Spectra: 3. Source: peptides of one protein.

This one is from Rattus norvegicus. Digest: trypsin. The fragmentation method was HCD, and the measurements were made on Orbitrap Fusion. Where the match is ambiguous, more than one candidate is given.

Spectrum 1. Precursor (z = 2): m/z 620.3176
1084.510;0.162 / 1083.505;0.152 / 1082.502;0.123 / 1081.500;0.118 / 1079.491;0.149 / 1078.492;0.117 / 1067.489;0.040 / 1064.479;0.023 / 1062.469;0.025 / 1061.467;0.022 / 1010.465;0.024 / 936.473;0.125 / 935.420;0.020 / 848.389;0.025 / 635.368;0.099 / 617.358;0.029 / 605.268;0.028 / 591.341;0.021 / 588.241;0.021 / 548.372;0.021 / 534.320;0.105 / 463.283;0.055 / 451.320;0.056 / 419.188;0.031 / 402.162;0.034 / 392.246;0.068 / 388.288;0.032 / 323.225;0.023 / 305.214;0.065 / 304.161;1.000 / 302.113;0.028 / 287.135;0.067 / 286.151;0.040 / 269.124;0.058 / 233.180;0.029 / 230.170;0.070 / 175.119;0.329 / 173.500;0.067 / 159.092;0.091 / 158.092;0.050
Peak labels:
175.119 y(1)
304.161 y(2)
419.188 y(3)
605.268 y(4)
848.389 y(7)
392.246 b(1)
463.283 b(2)
534.320 b(3)
635.368 b(4)
936.473 b(6)
158.092 y(1)-NH3
286.151 y(2)-H2O
287.135 y(2)-NH3
402.162 y(3)-NH3
588.241 y(4)-NH3
617.358 b(4)-H2O
302.113 internal WD
159.092 imm. W
305.214 intact tag
Candidates, best first:
1. [TMTpro]-SAATWDER	confident

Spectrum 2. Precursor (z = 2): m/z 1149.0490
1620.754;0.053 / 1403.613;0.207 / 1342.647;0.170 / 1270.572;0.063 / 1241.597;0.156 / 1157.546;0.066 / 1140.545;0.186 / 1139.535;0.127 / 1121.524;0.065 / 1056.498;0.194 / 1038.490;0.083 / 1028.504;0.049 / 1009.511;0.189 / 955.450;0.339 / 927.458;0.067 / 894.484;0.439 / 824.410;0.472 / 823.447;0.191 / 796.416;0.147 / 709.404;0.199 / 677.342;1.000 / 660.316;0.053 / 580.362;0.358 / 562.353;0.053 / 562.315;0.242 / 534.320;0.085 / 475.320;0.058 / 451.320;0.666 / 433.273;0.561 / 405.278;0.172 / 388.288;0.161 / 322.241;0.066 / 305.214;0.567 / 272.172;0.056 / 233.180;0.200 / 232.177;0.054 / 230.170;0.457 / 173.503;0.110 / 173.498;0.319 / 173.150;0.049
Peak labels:
451.320 y(1)
580.362 y(2)
709.404 y(3)
823.447 y(4)
894.484 y(5)
1009.511 y(6)
1140.545 y(7)
1241.597 y(8)
1342.647 y(9)
1620.754 y(11)
433.273 b(1)
562.315 b(2)
677.342 b(3)
824.410 b(4)
955.450 b(5)
1056.498 b(6)
1157.546 b(7)
1403.613 b(9)
562.353 y(2)-H2O
660.316 b(3)-NH3
1038.490 b(6)-H2O
1139.535 b(7)-H2O
1270.572 b(8)-H2O
405.278 a(1)
534.320 a(2)
796.416 a(4)
927.458 a(5)
1028.504 a(6)
305.214 intact tag
Candidates, best first:
1. [TMTpro]-QEDFMTTMDANEEK[TMTpro]	confident

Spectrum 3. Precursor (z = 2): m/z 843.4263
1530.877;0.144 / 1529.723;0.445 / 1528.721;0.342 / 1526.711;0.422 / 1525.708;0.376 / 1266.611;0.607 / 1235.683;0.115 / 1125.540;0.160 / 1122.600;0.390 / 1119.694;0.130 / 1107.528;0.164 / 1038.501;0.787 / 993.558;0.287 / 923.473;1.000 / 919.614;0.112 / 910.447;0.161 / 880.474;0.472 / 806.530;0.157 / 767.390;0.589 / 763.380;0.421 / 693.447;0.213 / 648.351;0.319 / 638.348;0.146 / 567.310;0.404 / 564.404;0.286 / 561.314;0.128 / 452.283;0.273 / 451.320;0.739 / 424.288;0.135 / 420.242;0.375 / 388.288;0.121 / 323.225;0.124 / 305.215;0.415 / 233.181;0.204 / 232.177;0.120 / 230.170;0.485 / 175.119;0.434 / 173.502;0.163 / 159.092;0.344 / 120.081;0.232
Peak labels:
175.119 y(1)
561.314 y(4)
923.473 y(7)
1266.611 y(10)
420.242 b(1)
648.351 b(3)
763.380 b(4)
910.447 b(5)
1038.501 b(6)
1125.540 b(7)
1107.528 b(7)-H2O
120.081 imm. F
159.092 imm. W
305.215 intact tag
Candidates, best first:
1. [TMTpro]-DLDDFQSWLSR	confident
Further peaks fit a co-eluting peptide: [TMTpro]-FDAELLEIK[TMTpro] (2+, m/z 843.50): y(1) 451.320, y(2) 564.404, b(2) 567.310, b(3) 638.348, y(3) 693.447, b(4) 767.390, y(4) 806.530, b(5) 880.474, y(5) 919.614, b(6) 993.558, y(7) 1119.694, b(7) 1122.600, b(8) 1235.683

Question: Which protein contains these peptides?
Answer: Spectrin beta chain (Sptbn1, A6JQC5).